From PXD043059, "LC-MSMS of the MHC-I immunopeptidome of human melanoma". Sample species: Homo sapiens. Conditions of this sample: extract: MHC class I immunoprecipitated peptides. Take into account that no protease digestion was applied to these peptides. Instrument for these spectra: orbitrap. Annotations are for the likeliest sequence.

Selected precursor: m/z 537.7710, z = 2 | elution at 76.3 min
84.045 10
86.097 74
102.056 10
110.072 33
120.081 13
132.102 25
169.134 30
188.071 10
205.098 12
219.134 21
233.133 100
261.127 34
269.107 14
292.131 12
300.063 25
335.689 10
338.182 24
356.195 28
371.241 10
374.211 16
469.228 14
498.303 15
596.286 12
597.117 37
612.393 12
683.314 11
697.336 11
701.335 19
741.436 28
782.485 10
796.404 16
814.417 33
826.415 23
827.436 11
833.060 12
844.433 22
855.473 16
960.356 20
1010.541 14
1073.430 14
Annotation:
mz,ion
219.134,y2
356.195,y3
701.335,y6
814.417,y7
261.127,b2
374.211,b3
338.182,y3-H2O
469.228,y4-H2O
683.314,y6-H2O
796.404,y7-H2O
233.133,a2
269.107,MH internal
86.097,Imm-L/I
110.072,Imm-H
Hits:
* M[Oxidation]LLDVMHTV 99%
Modified residues: oxidation on M1 | Formula: C46H79N11O14S2 | Theoretical neutral mass: 1073.5249 Da | Bond coverage: 4 of 8 | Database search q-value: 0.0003 | Protein: Poly(A)-specific ribonuclease PARN (PARN, O95453) | Protein positions: 289-297 | Taxon: Homo sapiens